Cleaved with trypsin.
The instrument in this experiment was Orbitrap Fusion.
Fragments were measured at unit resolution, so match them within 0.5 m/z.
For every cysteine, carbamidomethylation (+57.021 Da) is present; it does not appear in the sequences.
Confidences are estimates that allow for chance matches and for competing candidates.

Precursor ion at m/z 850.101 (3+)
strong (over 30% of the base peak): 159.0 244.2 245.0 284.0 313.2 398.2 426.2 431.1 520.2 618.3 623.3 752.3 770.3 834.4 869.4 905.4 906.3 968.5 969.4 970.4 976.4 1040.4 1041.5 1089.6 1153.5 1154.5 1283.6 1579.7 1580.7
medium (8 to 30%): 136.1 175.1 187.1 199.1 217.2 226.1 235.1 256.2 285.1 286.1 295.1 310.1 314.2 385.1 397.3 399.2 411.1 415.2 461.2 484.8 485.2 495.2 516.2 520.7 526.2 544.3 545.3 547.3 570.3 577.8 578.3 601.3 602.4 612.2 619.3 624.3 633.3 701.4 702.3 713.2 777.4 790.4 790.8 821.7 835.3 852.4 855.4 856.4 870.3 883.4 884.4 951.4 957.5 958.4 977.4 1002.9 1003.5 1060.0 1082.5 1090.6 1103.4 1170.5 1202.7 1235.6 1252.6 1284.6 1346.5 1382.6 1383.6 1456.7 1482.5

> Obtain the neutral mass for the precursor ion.
Using (m/z − 1.00728) × 3, the mass is 2547.281 Da.

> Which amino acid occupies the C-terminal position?
Lysine (K)

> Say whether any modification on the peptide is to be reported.
No, there is none to report.

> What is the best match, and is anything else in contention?
FPWLPTNIPHLEGYLFPDTYK
ID confidence: 0.99

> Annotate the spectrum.
b8+ (969.4) | y5+ (623.3) | y6+ (770.3) | b3+ (431.1) | immonium W (159.0) | b8+ iso1 (970.4) | y13+ (1579.7) | y3+ (411.1) | y5+ iso1 (624.3) | y13++ (790.8) | y7+ (883.4) | b4+ (544.3) | b8-H2O+ (951.4) | a2+ (217.2) | y17++ or b17-H2O++ (1002.9) | y4+ (526.2) | y12+ (1482.5) | y2+ (310.1) | y7+ iso1 (884.4) | y9+ (1103.4) | a4+ (516.2) | immonium Y (136.1) | y18++ (1060.0)

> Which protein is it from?
Endolytic murein transglycosylase (mltG, Q10WK7), residues 169 to 189.